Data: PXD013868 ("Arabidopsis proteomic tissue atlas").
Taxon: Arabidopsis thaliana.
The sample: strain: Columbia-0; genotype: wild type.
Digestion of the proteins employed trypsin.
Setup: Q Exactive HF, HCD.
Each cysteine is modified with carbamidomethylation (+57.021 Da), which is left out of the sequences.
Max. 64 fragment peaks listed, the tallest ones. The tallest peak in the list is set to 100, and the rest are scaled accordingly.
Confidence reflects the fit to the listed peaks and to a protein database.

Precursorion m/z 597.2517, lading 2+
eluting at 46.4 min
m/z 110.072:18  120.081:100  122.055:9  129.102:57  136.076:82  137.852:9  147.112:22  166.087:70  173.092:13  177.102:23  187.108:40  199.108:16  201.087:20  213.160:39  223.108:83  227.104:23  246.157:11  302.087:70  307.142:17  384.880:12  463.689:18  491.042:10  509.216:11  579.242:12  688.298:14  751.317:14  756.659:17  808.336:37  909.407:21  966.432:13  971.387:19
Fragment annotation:
y1 +F	166.09
y2 +G	223.11
b5	509.22
b7 +QN	751.32
b8 +G	808.34
b9 +Y	971.39
Imm-H	110.07
Imm-F	120.08
Imm-Y	136.08
Possible identities:
1. AGDQHQNGYGF - 99%
Modified residues: none
Elemental formula: C51H68N16O18
Mass error: -0.8 ppm
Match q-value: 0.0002
Order not shown by the fragments: A1-H5, Q6-N7